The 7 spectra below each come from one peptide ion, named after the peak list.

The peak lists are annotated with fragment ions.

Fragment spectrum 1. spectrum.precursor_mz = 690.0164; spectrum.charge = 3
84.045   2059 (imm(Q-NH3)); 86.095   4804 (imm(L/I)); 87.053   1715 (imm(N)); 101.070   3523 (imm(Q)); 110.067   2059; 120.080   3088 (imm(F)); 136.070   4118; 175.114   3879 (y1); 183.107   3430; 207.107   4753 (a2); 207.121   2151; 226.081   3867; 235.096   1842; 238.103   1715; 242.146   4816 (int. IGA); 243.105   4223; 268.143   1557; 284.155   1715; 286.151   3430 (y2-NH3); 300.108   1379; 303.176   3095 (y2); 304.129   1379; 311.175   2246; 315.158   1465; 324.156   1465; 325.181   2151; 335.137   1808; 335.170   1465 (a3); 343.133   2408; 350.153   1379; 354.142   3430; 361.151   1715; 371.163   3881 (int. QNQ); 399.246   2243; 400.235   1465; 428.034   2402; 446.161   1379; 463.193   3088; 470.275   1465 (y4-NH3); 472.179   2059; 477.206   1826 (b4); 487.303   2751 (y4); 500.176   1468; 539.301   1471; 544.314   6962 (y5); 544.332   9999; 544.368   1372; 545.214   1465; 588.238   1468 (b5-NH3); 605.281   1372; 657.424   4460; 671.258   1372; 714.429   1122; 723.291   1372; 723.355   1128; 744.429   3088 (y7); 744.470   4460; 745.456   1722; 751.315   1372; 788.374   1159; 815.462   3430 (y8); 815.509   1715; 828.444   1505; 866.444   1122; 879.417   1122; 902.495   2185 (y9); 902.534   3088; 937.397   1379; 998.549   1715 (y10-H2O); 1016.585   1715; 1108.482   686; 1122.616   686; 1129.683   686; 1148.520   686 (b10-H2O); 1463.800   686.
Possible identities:
  SFQNQYGNINSASIGAIQR: 0.90

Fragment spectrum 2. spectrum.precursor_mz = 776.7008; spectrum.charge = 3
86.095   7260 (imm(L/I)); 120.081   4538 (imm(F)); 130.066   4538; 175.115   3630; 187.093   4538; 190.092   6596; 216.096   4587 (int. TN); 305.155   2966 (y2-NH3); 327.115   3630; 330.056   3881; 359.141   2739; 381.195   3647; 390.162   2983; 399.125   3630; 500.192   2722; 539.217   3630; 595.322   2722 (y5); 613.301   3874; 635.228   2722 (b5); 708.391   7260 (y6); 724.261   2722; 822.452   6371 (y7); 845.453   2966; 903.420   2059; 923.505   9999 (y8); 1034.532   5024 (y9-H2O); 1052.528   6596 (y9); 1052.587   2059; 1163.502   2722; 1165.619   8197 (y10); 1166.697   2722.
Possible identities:
  M(+15.99)KDDEWNDIIETNLSSVFR: 0.90

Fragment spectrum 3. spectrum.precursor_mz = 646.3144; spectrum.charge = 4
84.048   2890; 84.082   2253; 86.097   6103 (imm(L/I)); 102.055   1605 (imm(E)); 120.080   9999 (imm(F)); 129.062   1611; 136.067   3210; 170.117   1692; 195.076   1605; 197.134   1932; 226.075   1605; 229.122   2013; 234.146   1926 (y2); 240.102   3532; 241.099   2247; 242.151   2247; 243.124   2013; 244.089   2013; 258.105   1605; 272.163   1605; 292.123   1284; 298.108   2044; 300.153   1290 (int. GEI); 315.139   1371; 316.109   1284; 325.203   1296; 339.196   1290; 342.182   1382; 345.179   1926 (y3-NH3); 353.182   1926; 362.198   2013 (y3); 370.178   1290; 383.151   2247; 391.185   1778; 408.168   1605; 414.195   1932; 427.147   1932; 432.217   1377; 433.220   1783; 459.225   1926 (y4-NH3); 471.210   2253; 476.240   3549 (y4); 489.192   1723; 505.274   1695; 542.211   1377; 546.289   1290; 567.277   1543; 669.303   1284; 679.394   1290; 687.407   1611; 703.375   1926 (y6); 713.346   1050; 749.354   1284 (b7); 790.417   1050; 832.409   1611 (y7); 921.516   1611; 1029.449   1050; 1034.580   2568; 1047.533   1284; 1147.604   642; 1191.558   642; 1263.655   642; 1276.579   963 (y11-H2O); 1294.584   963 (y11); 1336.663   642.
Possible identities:
  FSSQGEIVQALQEEGFENINQSK: 0.90

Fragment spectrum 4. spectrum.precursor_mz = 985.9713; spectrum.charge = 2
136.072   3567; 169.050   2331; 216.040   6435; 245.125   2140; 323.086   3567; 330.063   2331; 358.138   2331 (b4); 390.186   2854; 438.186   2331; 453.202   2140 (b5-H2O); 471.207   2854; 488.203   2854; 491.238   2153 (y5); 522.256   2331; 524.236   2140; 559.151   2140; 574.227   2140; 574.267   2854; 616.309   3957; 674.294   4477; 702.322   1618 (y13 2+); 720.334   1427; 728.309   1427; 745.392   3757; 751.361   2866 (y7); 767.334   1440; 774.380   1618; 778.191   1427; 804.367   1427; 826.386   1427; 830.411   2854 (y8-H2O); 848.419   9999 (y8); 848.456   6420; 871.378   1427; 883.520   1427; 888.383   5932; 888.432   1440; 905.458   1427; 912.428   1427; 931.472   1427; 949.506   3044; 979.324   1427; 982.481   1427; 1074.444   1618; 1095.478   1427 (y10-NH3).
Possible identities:
  GQGDLPAYGYTPPYTDGAK: 0.90

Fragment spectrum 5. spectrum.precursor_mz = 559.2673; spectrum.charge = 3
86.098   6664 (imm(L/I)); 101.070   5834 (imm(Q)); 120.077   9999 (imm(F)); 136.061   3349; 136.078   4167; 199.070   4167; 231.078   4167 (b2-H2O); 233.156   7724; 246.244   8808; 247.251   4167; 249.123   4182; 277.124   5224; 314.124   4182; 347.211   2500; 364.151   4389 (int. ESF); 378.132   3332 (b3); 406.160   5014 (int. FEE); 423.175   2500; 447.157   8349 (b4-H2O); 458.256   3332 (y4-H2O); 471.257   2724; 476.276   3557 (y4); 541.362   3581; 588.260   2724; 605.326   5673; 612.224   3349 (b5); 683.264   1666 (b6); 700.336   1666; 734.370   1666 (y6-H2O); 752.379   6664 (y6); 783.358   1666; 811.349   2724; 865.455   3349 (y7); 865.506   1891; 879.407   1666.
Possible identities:
  M(+15.99)TESFAQLFEESLK: 0.90

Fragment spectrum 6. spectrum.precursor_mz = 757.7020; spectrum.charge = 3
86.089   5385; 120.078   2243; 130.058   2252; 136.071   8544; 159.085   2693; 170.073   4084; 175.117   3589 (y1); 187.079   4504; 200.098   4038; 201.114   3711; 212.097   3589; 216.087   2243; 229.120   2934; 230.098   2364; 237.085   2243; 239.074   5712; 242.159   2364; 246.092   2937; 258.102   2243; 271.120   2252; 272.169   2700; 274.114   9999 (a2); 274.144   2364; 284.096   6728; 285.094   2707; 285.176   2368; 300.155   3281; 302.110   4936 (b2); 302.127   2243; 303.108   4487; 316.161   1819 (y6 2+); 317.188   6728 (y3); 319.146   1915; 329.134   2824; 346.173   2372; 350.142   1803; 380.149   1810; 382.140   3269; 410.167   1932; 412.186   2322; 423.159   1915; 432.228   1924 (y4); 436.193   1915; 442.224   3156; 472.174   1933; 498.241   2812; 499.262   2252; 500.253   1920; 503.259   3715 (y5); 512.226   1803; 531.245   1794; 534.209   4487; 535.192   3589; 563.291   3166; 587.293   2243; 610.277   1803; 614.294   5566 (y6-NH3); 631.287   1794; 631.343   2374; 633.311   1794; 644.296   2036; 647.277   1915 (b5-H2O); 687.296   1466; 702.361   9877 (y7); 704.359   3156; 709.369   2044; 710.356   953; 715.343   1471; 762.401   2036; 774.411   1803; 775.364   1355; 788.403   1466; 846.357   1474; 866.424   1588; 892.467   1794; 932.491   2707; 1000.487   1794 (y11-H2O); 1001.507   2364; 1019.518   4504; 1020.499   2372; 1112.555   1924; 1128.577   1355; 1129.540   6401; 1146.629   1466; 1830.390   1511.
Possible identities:
  DWYSLM(+15.99)NTILSGTAAQADAAR: 0.90

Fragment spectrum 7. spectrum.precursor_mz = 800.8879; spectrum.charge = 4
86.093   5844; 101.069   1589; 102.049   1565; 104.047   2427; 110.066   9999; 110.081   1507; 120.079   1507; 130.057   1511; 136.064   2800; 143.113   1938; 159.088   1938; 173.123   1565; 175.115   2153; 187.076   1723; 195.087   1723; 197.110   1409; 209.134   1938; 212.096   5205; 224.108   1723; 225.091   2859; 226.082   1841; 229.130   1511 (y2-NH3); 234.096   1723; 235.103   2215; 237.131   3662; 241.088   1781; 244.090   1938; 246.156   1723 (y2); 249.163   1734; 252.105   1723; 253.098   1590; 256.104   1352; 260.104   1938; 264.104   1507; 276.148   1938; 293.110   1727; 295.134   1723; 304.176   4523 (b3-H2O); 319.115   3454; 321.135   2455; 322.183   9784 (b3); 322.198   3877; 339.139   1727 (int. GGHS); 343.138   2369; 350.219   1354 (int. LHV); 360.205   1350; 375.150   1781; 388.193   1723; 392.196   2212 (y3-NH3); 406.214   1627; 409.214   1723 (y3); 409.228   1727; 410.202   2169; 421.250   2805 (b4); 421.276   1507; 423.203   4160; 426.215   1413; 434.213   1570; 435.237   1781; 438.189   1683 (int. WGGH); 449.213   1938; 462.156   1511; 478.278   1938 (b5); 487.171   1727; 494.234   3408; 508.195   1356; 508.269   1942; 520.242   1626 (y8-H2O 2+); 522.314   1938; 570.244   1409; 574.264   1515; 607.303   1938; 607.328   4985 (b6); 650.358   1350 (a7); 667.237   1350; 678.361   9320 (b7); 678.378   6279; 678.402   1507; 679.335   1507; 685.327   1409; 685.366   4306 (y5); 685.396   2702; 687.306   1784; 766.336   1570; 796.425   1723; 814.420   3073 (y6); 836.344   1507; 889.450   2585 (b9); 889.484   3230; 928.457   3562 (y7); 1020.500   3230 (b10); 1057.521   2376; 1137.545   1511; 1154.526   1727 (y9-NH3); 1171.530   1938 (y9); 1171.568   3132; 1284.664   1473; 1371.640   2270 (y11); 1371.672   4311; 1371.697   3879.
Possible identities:
  ALHVGEAPNMIVC(+57.02)WGGHSINENEYLYAR: 0.99

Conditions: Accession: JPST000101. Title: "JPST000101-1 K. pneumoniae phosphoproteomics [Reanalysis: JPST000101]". Species of origin: Klebsiella pneumoniae. Digestion: trypsin. Mass spectrometer used: TripleTOF 5600.